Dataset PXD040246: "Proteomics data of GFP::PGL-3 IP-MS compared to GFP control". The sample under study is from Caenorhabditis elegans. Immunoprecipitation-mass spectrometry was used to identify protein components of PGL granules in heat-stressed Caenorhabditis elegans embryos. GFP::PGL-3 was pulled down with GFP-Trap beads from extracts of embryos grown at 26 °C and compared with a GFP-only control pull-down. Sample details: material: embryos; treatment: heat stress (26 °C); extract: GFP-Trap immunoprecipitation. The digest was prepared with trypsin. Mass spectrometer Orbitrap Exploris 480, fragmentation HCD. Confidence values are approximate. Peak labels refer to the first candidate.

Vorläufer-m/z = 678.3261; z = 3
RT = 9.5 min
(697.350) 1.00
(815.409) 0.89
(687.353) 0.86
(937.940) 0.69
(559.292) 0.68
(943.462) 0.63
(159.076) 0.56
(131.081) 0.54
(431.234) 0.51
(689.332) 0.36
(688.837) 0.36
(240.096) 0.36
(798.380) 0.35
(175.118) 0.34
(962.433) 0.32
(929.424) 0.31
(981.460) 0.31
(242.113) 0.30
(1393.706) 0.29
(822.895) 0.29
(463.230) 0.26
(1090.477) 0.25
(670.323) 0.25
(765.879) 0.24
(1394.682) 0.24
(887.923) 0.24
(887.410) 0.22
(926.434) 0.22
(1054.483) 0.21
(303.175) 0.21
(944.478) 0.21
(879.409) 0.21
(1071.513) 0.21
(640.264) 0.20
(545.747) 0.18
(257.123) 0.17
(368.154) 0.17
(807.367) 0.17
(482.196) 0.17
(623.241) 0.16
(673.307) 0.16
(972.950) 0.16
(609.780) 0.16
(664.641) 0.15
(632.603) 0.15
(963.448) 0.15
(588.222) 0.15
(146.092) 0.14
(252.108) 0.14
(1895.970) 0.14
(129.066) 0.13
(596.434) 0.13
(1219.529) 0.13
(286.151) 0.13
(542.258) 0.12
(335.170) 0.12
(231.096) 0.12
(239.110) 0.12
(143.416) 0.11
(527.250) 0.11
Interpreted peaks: 175.118 (y1), 303.175 (y2), 431.234 (y3), 559.292 (y4), 687.353 (y5), 815.409 (y6), 943.462 (y7), 1071.513 (y8), 1393.706 (y11), 697.350 (y11^2+), 765.879 (y12^2+), 822.895 (y13^2+), 887.410 (y14^2+), 937.940 (y15^2+), 981.460 (y16^2+), 159.076 (b2), 640.264 (b6), 962.433 (b9), 1090.477 (b10), 545.747 (b10^2+), 609.780 (b11^2+), 286.151 (y2-NH3), 542.258 (y4-NH3), 670.323 (y5-NH3), 798.380 (y6-NH3), 926.434 (y7-NH3), 1054.483 (y8-NH3), 688.837 (y11-NH3^2+), 929.424 (y15-NH3^2+), 972.950 (y16-NH3^2+), 242.113 (b3-H2O), 623.241 (b6-NH3), 131.081 (a2), 231.096 (internal TE), 252.108 (internal NH), 257.123 (internal QQ), 482.196 (internal TENH)
Best candidate: ASTENHPPQQQQQQQQR
Est. probability: 99%
Calculated monoisotopic mass: 2031.9471 Da
Precursor error: +4.6 ppm
Bonds covered: 14 of 16
Organism: Caenorhabditis elegans
Measured neutral mass: 2031.956 Da